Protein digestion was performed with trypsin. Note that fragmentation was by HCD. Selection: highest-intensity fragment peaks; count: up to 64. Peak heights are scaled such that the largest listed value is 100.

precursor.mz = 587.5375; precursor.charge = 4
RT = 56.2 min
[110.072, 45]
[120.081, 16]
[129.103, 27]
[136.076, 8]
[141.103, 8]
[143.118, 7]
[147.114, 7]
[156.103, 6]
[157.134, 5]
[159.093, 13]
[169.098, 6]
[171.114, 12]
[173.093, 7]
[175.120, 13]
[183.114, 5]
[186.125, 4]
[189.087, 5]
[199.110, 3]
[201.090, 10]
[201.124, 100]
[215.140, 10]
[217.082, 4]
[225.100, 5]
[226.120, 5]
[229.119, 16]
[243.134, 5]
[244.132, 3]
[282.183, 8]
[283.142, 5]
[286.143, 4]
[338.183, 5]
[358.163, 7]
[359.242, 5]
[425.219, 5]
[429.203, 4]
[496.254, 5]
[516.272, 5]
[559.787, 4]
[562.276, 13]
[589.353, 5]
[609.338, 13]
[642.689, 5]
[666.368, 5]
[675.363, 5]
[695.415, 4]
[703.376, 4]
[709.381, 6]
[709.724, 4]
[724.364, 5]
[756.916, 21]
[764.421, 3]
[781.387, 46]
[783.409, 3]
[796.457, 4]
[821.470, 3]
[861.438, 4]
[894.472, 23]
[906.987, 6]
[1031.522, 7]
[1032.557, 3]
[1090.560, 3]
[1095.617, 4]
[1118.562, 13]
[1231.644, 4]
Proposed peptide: PTSETIVNHMFTQWIHSYR, probability 0.98
Molecular formula: C106H155N29O30S | Calculated monoisotopic mass: 2346.1215 Da | Intensity explained: 25% | Observed mass: 2346.121 Da
Explained peaks: 175.120: y1 +R | 338.183: y2 +Y | 425.219: y3 +S | 562.276: y4 +H | 675.363: y5 +I | 861.438: y6 +W | 1090.560: y8 +TQ | 1031.522: y16++ | 199.110: b2 +PT | 286.143: b3 +S | 171.114: a2 | 110.072: immonium H | 120.081: immonium F | 136.076: immonium Y | 159.093: immonium W